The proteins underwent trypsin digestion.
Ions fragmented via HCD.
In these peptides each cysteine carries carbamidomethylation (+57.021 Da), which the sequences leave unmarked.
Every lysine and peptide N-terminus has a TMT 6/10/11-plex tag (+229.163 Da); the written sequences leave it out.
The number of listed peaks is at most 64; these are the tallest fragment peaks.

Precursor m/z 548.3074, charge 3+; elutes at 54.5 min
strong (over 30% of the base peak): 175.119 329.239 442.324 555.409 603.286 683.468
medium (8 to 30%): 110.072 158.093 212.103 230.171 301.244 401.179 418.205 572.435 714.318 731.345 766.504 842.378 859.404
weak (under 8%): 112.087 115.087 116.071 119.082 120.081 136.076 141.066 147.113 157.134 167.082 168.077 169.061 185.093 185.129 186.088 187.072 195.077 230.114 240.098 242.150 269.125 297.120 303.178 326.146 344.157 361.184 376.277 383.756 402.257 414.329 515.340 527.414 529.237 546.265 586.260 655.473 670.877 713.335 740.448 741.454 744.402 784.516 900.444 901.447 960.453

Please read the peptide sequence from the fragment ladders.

Precursor neutral mass is 1641.900 Da (m/z 548.3074, charge state 3+).

y series, read from the C-terminus, starting from water plus a proton (19.018):
y1 175.119: +156.101 = R
y? 361.184: +186.065 = a gap that fits W, or A + D, or E + G (order open)
y? 418.205: +57.021 = G
y? 546.265: +128.060 = Q
y? 603.286: +57.021 = G
y? 731.345: +128.059 = Q
y? 859.404: +128.059 = Q
y? 960.453: +101.049 = T
Taking the last y ion from MH+ leaves 682.45 = an unread stretch

Starting from a proton (1.007), the b series reads from the N-terminus:
b1 329.239: +328.232 = V with the terminal +229.16
b2 442.324: +113.085 = L/I
b3 555.409: +113.085 = L/I
b4 683.468: +128.059 = Q
b5 784.516: +101.048 = T

Sequence with mass gaps: VLLQTQQGQG[gap 186.065]R. Mass does not tell L from I, so L stands for either.

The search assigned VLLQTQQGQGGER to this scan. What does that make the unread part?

186.065 = GE (calculated 186.064)
The whole peptide comes to 1641.900 Da, against 1641.900 measured.

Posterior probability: 99%
Ions assigned: 442.324 = b2, 555.409 = b3, 603.286 = y6, 329.239 = b1, 683.468 = b4, 175.119 = y1, 731.345 = y7, 230.171 = whole tag, 418.205 = y4, 714.318 = y7-NH3, 301.244 = a1, 158.093 = y1-NH3, 212.103 = int QT-H2O, 401.179 = y4-NH3, 842.378 = y8-NH3, 859.404 = y8, 766.504 = b5-H2O, 112.087 = imm R-NH3, 414.329 = a2, 527.414 = a3, 230.114 = int QT, 186.088 = int QG, 784.516 = b5, 960.453 = y9, 546.265 = y5, 713.335 = y7-H2O, 169.061 = int GE-H2O, 586.260 = y6-NH3, 655.473 = a4, 529.237 = y5-NH3, 242.150 = int LQ, 187.072 = int GE, 361.184 = y3, 344.157 = y3-NH3